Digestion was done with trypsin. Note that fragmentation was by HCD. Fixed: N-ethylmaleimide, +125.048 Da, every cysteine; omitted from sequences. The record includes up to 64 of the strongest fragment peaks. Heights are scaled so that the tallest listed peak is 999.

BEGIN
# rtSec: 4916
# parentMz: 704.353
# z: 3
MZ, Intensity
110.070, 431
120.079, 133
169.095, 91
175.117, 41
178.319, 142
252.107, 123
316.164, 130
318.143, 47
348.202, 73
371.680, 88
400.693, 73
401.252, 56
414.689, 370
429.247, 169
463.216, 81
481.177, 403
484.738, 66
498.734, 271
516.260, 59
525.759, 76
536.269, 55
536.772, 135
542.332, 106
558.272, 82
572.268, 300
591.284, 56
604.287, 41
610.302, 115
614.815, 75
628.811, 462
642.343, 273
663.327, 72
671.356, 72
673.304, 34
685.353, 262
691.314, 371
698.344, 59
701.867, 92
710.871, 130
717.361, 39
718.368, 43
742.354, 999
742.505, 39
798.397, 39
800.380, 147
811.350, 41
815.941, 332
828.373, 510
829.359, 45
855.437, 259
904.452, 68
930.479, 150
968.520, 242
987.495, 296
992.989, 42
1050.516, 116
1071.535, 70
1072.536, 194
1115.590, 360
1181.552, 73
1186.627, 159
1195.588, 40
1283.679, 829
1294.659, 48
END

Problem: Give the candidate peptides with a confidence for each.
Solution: HNNDPLHPAFLIPELCR - 0.99

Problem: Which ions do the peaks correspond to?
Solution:
Imm-H	110.07
Imm-F	120.08
int. PA	169.10
y1	175.12
b2	252.11
int. PAF	316.16
int. PLH	348.20
y5^2	371.68
b7^2	414.69
int. PAFL	429.25
b8^2	463.22
b4	481.18
b9^2	498.73
y3	516.26
int. PAFLI	542.33
b10^2	572.27
b11^2	628.81
y10^2	642.34
b6-18	673.30
b12^2	685.35
b6	691.31
prec-18^3	698.34
y11-18^2	701.87
y11^2	710.87
y5	742.35
b14^2	798.40
a7	800.38
b7-17	811.35
y13^2	815.94
b7	828.37
y6	855.44
y15^2	930.48
y7	968.52
y16^2	987.50
y8	1115.59
y9	1186.63
y10	1283.68

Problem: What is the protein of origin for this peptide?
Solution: Methylthioribulose-1-phosphate dehydratase (MDE1, A0A061AKI3, Rhodotorula toruloides), residues 20 to 36.

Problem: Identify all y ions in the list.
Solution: y1, y3, y5, y6, y7, y8, y9, y10, y11, y13, y15 and y16.